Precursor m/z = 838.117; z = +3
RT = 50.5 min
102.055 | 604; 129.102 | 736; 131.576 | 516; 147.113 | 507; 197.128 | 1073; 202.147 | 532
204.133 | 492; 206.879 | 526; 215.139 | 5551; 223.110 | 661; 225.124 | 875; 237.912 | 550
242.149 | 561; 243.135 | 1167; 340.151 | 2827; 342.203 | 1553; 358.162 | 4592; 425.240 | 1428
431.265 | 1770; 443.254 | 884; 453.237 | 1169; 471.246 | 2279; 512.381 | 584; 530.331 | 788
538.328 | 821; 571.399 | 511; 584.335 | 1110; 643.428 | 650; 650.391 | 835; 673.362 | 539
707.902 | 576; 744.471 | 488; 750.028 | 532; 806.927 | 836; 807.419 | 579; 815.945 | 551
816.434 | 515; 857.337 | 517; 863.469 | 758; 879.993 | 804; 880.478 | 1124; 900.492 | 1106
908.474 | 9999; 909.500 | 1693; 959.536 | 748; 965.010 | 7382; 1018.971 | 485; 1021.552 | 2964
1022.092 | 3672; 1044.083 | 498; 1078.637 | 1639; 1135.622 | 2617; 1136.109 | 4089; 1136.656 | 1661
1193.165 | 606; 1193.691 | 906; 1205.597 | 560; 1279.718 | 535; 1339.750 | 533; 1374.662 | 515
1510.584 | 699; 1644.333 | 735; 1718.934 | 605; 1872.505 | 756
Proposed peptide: EIDLLLGQTDDTRYHVLVNLGK (very strong, 99%)
Modified residues: none
Theoretical neutral mass: 2511.3333 Da
Share of listed intensity explained: 60%
Backbone bonds with an ion: 12 of 21
Protein match: U5 small nuclear ribonucleoprotein 200 kDa helicase (SNRNP200, O75643)
Position in protein: 156-177
Species: Homo sapiens
Observed mass: 2511.329 Da
Residues whose order the peaks leave open: E1-I2, G7-Q8, T9-D10, T12-L17, N19-L20
Peak annotations:
mz,ion
102.055,a1
129.102,y1-H2O
147.113,y1
204.133,y2
215.139,a2
225.124,b2-H2O
243.135,b2
340.151,b3-H2O
342.203,internal IDL
358.162,b3
431.265,y4
443.254,a4
453.237,b4-H2O
471.246,b4
530.331,y5
584.335,b5
650.391,y11²⁺
707.902,y12²⁺
806.927,y14-H2O²⁺
807.419,y14-NH3²⁺
815.945,y14²⁺
908.474,y16²⁺
965.010,y17²⁺
1021.552,y18²⁺
1135.622,y20²⁺

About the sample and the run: Sample source (organism): Homo sapiens. The sample was digested using trypsin. Acquired with HCD fragmentation.